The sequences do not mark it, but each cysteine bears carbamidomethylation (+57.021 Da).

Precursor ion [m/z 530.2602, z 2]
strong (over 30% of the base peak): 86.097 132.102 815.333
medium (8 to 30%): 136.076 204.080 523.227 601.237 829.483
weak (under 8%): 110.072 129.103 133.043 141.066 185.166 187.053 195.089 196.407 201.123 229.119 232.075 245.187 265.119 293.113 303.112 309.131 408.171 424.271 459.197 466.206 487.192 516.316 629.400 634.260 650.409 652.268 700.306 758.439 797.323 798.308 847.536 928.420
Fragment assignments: 86.097 imm. L/I, 110.072 imm. H, 132.102 y1, 136.076 imm. Y, 195.089 int GH, 201.123 int DI-CO, 229.119 int DI, 245.187 y2, 265.119 a2, 293.113 b2, 309.131 int GHN, 408.171 b7++, 459.197 a4, 466.206 int HNVD, 487.192 b4, 601.237 b5, 700.306 b6, 797.323 b7-H2O, 798.308 b7-NH3, 815.333 b7, 928.420 b8
Call: YEGHNVDIL
Reliability: secure
Elemental formula: C47H70N12O16
Monoisotopic mass: 1058.5033 Da
Bonds covered: 6 of 8
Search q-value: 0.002
Organism: Sordaria macrospora
Precursor neutral mass: 1058.506 Da
Peptide ends: one end was not made by the enzyme

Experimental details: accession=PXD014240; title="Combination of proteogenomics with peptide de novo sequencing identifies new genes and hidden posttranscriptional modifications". Origin (species): Sordaria macrospora. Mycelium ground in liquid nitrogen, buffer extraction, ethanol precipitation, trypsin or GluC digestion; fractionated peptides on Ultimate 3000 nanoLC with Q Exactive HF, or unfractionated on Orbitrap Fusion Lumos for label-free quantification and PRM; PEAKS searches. Recorded for this sample: strain: R19027 (wild type); genotype: wild type; genome: PRJNA391581; material: mycelium; time: 7 days; medium: BMM liquid medium; method: trypsin digestion, pH 8. The digesting enzyme was trypsin.